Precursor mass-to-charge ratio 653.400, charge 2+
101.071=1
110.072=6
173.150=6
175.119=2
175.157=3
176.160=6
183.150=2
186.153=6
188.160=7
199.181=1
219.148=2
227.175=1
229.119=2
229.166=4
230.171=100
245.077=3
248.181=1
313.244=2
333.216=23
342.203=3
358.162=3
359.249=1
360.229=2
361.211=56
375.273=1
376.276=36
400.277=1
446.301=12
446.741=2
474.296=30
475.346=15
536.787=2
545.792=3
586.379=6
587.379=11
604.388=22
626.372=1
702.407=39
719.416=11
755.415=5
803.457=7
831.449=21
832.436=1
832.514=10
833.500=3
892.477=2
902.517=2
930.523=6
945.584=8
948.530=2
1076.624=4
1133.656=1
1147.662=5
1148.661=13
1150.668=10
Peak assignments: {"int(IL-28)": 199.181, "int(IL)": 227.175, "int(LD)": 229.119, "intact tag": 230.171, "int(DE)": 245.077, "a1": 333.216, "int(ILD)": 342.203, "int(LDE)": 358.162, "y1-17": 359.249, "b1": 361.211, "y1": 376.276, "a2": 446.301, "b2": 474.296, "y2": 475.346, "y3-18": 586.379, "b3": 587.379, "y3": 604.388, "b4": 702.407, "y4": 719.416, "a5": 803.457, "b5": 831.449, "b6": 930.523, "y6": 945.584}
Ranked matches:
1. (+229.16)-MILDEVK(+229.16): very strong, 99%
PTMs: a TMT 6/10/11-plex tag on the N-terminus and a TMT 6/10/11-plex tag on K7
Elemental formula: C53[13C]8H106N10[15N]2O16S
Share of listed intensity explained: 78%
Cleavages seen: 6 of 6
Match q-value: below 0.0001
Observed mass: 1304.785 Da

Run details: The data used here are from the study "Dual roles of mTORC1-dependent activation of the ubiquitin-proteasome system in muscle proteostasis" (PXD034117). Origin (species): Mus musculus. Recorded for this sample: material: skeletal muscle. The proteins underwent trypsin digestion. Instrument | Q Exactive HF.